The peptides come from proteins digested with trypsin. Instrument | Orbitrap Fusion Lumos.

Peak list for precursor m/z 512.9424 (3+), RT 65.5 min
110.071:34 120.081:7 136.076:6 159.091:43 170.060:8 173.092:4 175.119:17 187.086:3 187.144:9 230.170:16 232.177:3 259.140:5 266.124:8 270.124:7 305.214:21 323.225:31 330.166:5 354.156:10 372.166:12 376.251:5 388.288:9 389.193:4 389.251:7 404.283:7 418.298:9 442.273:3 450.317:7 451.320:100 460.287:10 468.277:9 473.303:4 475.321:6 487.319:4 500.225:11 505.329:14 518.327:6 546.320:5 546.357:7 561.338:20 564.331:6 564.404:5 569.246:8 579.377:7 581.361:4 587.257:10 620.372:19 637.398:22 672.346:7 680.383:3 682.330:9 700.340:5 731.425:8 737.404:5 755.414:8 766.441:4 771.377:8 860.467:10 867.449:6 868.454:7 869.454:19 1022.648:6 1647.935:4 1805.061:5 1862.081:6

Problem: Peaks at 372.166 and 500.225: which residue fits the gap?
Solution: The observed gap, 128.059, agrees with the residue mass of glutamine (Q), 128.059.

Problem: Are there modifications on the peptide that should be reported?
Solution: Yes. To report: a TMTpro tag on K10.

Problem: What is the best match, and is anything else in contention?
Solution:
#1 SFHQSLAEWK[TMTpro] (confidence 99%)

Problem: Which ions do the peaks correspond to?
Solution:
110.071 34 immonium H
120.081 7 immonium F
136.076 6 unassigned
159.091 43 immonium W
170.060 8 unassigned
173.092 4 unassigned
175.119 17 unassigned
187.086 3 unassigned
187.144 9 unassigned
230.170 16 unassigned
232.177 3 unassigned
259.140 5 unassigned
266.124 8 int. HQ
270.124 7 unassigned
305.214 21 cleaved tag
323.225 31 unassigned
330.166 5 unassigned
354.156 10 b3-H2O
372.166 12 b3
376.251 5 unassigned
388.288 9 unassigned
389.193 4 unassigned
389.251 7 unassigned
404.283 7 unassigned
418.298 9 unassigned
442.273 3 unassigned
450.317 7 unassigned
451.320 100 y1
460.287 10 unassigned
468.277 9 unassigned
473.303 4 unassigned
475.321 6 unassigned
487.319 4 unassigned
500.225 11 b4
505.329 14 unassigned
518.327 6 unassigned
546.320 5 unassigned
546.357 7 unassigned
561.338 20 unassigned
564.331 6 unassigned
564.404 5 unassigned
569.246 8 b5-H2O
579.377 7 unassigned
581.361 4 unassigned
587.257 10 b5
620.372 19 y2-NH3
637.398 22 y2
672.346 7 a6
680.383 3 unassigned
682.330 9 b6-H2O
700.340 5 b6
731.425 8 unassigned
737.404 5 unassigned
755.414 8 unassigned
766.441 4 y3
771.377 8 b7
860.467 10 unassigned
867.449 6 unassigned
868.454 7 unassigned
869.454 19 unassigned
1022.648 6 unassigned
1647.935 4 unassigned
1805.061 5 unassigned
1862.081 6 unassigned

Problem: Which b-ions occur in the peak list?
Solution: b3, b4, b5, b6 and b7.

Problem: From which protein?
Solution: Sodium/potassium-transporting ATPase subunit beta-3 (Atp1b3, P97370), residues 8 to 17.